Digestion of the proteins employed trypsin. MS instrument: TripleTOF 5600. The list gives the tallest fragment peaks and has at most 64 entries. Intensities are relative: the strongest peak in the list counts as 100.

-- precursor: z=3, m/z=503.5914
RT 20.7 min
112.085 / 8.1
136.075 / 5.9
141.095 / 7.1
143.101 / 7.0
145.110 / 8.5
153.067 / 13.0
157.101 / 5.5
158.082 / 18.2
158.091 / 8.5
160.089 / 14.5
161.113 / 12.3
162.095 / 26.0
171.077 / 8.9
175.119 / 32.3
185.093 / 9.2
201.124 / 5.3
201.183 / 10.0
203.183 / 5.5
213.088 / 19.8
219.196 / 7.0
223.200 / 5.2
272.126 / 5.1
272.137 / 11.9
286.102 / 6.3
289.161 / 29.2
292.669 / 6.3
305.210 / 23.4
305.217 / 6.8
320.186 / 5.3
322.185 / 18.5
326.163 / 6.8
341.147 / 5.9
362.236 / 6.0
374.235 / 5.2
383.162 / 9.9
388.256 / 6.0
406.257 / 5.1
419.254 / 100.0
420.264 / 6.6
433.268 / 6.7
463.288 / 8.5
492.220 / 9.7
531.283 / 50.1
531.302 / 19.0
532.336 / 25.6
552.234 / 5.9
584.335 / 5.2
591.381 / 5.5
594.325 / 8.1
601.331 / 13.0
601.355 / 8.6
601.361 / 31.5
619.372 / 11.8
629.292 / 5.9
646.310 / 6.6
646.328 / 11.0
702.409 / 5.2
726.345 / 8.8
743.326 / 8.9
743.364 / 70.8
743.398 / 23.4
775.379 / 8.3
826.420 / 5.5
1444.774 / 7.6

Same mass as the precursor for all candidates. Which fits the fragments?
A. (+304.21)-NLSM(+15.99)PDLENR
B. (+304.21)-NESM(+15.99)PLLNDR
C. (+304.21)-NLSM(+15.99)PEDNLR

A
The b and y ions that match come to 8 for A, 2 for B and 6 for C.

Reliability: near certain
Fragment assignments: immonium R-NH3 (112.085), y(1)-NH3 (158.091), y(1) (175.119), PD-CO internal (185.093), LS internal (201.124), PD internal (213.088), y(2)-NH3 (272.137), y(2) (289.161), intact tag (305.210), b(1) (419.254), y(4) (531.283), b(2) (532.336), a(3) (591.381), b(3)-H2O (601.361), b(3) (619.372), y(5)-NH3 (629.292), y(5) (646.310), b(4)-CH4SO (702.409), y(6)-NH3 (726.345), y(6) (743.364)